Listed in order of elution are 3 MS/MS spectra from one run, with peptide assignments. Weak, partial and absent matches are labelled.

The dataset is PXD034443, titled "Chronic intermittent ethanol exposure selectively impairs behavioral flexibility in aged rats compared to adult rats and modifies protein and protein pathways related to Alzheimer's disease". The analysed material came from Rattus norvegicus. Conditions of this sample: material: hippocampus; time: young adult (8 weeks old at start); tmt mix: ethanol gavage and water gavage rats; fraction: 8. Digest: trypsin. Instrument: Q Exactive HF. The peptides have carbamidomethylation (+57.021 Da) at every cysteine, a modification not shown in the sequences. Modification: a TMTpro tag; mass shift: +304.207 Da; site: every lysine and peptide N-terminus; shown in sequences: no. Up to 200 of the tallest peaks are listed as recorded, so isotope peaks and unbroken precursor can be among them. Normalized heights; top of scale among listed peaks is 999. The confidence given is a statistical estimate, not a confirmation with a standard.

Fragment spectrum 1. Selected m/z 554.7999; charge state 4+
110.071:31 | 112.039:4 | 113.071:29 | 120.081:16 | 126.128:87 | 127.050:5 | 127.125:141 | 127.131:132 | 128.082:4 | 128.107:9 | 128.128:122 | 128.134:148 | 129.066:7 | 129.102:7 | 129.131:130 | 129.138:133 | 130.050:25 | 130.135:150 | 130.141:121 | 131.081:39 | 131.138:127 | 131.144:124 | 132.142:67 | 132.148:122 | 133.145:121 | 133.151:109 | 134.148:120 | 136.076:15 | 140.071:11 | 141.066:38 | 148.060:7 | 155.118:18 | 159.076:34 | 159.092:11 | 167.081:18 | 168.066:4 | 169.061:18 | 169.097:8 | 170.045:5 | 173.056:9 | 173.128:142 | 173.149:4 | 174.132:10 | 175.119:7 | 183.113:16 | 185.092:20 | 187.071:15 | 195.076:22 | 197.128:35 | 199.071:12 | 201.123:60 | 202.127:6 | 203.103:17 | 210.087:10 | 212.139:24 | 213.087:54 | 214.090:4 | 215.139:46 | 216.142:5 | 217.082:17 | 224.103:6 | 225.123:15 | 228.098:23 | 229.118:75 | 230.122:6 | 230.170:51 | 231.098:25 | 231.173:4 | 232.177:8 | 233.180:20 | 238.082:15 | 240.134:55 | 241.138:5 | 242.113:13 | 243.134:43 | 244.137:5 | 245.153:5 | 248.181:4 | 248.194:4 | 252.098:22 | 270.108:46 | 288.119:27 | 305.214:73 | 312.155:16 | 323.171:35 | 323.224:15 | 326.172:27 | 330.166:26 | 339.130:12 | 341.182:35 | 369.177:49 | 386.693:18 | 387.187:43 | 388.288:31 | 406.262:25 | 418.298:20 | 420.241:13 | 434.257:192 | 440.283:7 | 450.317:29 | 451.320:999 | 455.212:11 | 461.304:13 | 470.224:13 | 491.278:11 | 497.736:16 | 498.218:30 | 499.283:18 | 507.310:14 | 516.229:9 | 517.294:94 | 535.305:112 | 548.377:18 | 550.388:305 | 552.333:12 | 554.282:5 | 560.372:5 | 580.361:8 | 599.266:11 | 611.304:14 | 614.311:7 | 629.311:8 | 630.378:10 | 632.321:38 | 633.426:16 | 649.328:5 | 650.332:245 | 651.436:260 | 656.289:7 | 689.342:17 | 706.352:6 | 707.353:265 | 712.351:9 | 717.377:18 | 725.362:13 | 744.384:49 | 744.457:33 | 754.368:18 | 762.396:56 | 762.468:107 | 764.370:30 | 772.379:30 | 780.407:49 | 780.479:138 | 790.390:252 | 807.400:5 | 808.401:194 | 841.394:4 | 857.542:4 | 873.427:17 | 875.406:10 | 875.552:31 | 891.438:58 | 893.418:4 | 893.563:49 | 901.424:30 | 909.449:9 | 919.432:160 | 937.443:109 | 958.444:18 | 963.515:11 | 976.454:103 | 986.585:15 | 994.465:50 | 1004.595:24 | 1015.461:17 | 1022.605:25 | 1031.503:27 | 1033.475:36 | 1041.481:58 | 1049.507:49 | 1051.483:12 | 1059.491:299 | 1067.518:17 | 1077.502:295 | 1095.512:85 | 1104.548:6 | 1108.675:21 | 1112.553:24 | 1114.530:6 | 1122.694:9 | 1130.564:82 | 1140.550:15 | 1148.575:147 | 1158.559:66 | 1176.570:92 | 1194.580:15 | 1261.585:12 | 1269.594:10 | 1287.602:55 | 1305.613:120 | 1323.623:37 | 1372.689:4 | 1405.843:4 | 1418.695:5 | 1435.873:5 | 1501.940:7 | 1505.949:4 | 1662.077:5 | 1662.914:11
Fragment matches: 451.320 [y1] | 550.388 [y2] | 651.436 [y3] | 780.479 [y4] | 893.563 [y5] | 1022.605 [y6] | 434.257 [b1] | 535.305 [b2] | 650.332 [b3] | 707.353 [b4] | 808.401 [b5] | 937.443 [b6] | 994.465 [b7] | 1095.512 [b8] | 1194.580 [b9] | 1323.623 [b10] | 633.426 [y3-H2O] | 762.468 [y4-H2O] | 875.552 [y5-H2O] | 1004.595 [y6-H2O] | 552.333 [y7-H2O(2+)] | 517.294 [b2-H2O] | 632.321 [b3-H2O] | 689.342 [b4-H2O] | 790.390 [b5-H2O] | 919.432 [b6-H2O] | 976.454 [b7-H2O] | 1077.502 [b8-H2O] | 1176.570 [b9-H2O] | 1305.613 [b10-H2O] | 1418.695 [b11-H2O] | 406.262 [a1] | 507.310 [a2] | 780.407 [a5] | 909.449 [a6] | 1067.518 [a8] | 131.081 [int. GT-CO] | 141.066 [int. GT-H2O] | 159.076 [int. GT] | 169.061 [int. EG-H2O] | 173.056 [int. DG] | 173.128 [int. TV-CO] | 183.113 [int. TV-H2O] | 187.071 [int. EG] | 199.071 [int. TD-H2O] | 201.123 [int. TV] | 203.103 [int. TE-CO] | 213.087 [int. TE-H2O] | 215.139 [int. EI-CO] | 217.082 [int. TD] | 225.123 [int. EI-H2O] | 229.118 [int. VE] | 231.098 [int. TE] | 243.134 [int. EI] | 270.108 [int. GTE-H2O] | 288.119 [int. GTE] | 312.155 [int. TVE-H2O] | 330.166 [int. TVE] | 387.187 [int. EGTV] | 305.214 [tag ion] | 126.128 [reporter] | 127.125 [reporter] | 127.131 [reporter] | 128.128 [reporter] | 128.134 [reporter] | 129.131 [reporter] | 129.138 [reporter] | 130.135 [reporter] | 130.141 [reporter] | 131.138 [reporter] | 131.144 [reporter] | 132.142 [reporter] | 132.148 [reporter] | 133.145 [reporter] | 133.151 [reporter] | 134.148 [reporter] | 174.132 [int. TV-CO 13C] | 202.127 [int. TV 13C] | 214.090 [int. TE-H2O 13C] | 216.142 [int. EI-CO 13C] | 230.122 [int. VE 13C] | 244.137 [int. EI 13C]
Call: ETDGTEGTVEIETVK, 0.99
PTMs: only the fixed ones; Molecular formula: C82[13C]14H160N18[15N]4O36; Calculated mass: 2215.1717 Da; Stretches of unproven order: none

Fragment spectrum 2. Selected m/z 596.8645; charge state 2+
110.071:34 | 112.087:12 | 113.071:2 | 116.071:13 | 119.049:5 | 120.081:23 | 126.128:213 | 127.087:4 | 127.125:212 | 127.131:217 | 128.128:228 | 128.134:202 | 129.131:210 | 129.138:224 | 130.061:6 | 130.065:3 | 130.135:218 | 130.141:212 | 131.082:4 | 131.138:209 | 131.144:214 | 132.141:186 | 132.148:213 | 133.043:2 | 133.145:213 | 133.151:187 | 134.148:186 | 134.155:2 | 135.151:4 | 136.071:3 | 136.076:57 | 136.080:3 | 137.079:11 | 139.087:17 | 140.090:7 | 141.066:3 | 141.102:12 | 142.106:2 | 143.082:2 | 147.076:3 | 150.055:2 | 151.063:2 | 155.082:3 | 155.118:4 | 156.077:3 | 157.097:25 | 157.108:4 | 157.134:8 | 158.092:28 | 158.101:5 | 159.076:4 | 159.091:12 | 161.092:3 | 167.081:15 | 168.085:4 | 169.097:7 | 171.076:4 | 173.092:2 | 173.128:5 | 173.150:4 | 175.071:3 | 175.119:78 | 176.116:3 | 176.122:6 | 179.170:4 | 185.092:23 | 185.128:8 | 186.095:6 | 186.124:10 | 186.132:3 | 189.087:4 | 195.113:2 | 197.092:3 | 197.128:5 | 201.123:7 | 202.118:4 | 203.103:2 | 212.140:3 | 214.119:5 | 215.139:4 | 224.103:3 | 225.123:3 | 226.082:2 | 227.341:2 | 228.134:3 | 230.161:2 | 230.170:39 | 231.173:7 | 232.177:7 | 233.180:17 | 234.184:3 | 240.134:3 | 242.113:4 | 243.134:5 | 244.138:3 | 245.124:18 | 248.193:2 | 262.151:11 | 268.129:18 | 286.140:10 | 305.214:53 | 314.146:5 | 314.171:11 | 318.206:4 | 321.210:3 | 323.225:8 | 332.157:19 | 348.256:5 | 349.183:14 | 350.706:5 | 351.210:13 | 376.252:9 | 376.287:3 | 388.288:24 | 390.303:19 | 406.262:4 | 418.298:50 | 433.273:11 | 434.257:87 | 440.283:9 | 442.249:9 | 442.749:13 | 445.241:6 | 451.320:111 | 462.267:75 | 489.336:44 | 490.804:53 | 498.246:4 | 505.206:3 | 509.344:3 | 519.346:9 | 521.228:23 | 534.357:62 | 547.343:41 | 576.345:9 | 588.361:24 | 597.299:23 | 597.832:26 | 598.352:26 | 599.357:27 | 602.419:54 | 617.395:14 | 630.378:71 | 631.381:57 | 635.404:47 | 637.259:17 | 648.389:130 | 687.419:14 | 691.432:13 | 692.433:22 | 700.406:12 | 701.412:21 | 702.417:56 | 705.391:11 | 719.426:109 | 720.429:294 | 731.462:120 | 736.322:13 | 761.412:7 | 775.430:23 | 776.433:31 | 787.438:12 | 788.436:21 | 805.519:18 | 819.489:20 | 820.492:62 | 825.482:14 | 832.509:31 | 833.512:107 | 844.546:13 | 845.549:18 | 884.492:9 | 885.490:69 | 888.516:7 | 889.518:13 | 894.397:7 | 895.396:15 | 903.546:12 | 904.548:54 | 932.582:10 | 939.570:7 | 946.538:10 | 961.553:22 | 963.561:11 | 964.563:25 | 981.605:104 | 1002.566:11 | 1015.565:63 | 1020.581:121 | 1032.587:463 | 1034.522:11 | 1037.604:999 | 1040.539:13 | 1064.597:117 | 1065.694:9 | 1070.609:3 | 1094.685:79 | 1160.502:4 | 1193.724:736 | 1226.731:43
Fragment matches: 175.119 [y1] | 262.151 [y2] | 349.183 [y3] | 462.267 [y4] | 775.430 [y7] | 418.298 [b1] | 489.336 [b2] | 602.419 [b3] | 731.462 [b4] | 844.546 [b5] | 157.108 [y1-H2O] | 158.092 [y1-NH3] | 244.138 [y2-H2O] | 245.124 [y2-NH3] | 332.157 [y3-NH3] | 445.241 [y4-NH3] | 390.303 [a1] | 112.087 [imm. R-NH3] | 305.214 [tag ion] | 126.128 [reporter] | 127.125 [reporter] | 127.131 [reporter] | 128.128 [reporter] | 128.134 [reporter] | 129.131 [reporter] | 129.138 [reporter] | 130.135 [reporter] | 130.141 [reporter] | 131.138 [reporter] | 131.144 [reporter] | 132.141 [reporter] | 132.148 [reporter] | 133.145 [reporter] | 133.151 [reporter] | 134.148 [reporter] | 134.155 [reporter] | 135.151 [reporter] | 176.122 [y1 13C]
Call: LALELSSR, 0.75 or LAIELSSR, 0.15
Looks chimeric with: EITALAPSTM[+15.9949]K [z=3] - 451.320 [y1] | 547.343 [b2] | 598.352 [y2] | 648.389 [b3] | 719.426 [b4] | 832.509 [b5] | 903.546 [b6]

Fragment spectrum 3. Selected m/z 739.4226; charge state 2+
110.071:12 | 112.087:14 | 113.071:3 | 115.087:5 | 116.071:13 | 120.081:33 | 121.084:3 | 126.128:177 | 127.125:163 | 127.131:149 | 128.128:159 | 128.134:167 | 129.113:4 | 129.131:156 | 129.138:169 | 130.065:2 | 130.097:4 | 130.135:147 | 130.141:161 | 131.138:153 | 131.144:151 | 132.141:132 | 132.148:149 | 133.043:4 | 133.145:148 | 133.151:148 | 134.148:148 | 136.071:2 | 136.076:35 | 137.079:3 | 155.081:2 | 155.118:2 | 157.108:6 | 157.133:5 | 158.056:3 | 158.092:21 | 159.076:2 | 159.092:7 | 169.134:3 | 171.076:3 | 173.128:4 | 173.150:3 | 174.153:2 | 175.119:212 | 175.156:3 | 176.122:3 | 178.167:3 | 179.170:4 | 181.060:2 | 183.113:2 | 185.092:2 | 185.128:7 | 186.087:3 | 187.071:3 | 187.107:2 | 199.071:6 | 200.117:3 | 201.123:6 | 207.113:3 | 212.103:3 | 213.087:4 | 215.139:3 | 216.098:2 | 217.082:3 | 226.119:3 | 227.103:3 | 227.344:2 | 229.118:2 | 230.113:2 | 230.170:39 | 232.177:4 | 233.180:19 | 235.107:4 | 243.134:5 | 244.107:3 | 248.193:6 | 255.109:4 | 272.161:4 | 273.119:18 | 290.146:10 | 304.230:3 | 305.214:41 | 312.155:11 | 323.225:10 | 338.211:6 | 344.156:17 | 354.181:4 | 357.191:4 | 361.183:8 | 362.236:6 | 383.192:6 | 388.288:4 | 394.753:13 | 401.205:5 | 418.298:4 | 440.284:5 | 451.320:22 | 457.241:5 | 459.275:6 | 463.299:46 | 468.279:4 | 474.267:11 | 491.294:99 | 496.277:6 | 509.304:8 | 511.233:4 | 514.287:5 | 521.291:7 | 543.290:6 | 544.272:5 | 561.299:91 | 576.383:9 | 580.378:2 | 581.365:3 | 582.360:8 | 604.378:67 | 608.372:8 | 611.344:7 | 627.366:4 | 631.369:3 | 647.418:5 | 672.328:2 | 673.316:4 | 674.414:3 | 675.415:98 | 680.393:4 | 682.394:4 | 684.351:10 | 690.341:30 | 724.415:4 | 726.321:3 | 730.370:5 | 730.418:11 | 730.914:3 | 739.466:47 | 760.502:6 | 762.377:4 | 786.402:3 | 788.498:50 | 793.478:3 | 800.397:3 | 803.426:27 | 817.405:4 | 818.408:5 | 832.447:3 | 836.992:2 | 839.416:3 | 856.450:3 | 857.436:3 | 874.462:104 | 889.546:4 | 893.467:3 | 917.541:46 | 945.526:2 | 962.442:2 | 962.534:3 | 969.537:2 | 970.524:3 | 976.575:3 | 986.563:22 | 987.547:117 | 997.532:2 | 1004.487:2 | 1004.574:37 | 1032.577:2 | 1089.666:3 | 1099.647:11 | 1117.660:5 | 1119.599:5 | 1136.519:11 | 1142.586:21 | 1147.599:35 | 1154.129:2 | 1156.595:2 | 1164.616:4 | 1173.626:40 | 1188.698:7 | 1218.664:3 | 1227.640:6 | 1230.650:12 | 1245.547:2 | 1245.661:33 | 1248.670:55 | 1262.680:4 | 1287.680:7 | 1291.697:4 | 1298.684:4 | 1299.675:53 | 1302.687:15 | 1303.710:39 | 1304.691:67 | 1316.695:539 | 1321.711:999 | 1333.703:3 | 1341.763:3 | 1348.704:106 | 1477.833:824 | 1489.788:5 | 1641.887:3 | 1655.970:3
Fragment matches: 175.119 [y1] | 290.146 [y2] | 361.183 [y3] | 474.267 [y4] | 561.299 [y5] | 690.341 [y6] | 803.426 [y7] | 874.462 [y8] | 987.547 [y9] | 491.294 [b1] | 604.378 [b2] | 675.415 [b3] | 788.498 [b4] | 917.541 [b5] | 1004.574 [b6] | 1117.660 [b7] | 1188.698 [b8] | 1303.710 [b9] | 157.108 [y1-H2O] | 158.092 [y1-NH3] | 273.119 [y2-NH3] | 344.156 [y3-NH3] | 457.241 [y4-NH3] | 543.290 [y5-H2O] | 544.272 [y5-NH3] | 672.328 [y6-H2O] | 673.316 [y6-NH3] | 786.402 [y7-NH3] | 856.450 [y8-H2O] | 857.436 [y8-NH3] | 969.537 [y9-H2O] | 970.524 [y9-NH3] | 986.563 [b6-H2O] | 1099.647 [b7-H2O] | 463.299 [a1] | 576.383 [a2] | 647.418 [a3] | 760.502 [a4] | 889.546 [a5] | 976.575 [a6] | 1089.666 [a7] | 730.418 [precursor-H2O(2+)] | 1477.833 [precursor] | 272.161 [int. SLA] | 401.205 [int. AIES] | 112.087 [imm. R-NH3] | 129.113 [imm. R] | 159.092 [imm. W] | 305.214 [tag ion] | 126.128 [reporter] | 127.125 [reporter] | 127.131 [reporter] | 128.128 [reporter] | 128.134 [reporter] | 129.131 [reporter] | 129.138 [reporter] | 130.135 [reporter] | 130.141 [reporter] | 131.138 [reporter] | 131.144 [reporter] | 132.141 [reporter] | 132.148 [reporter] | 133.145 [reporter] | 133.151 [reporter] | 134.148 [reporter] | 176.122 [y1 13C] | 730.914 [precursor-H2O(2+) 13C]
Call: WIAIESLADR, 0.99
PTMs: only the fixed ones; Molecular formula: C61[13C]7H109N15[15N]2O19; Calculated mass: 1476.8261 Da; Stretches of unproven order: none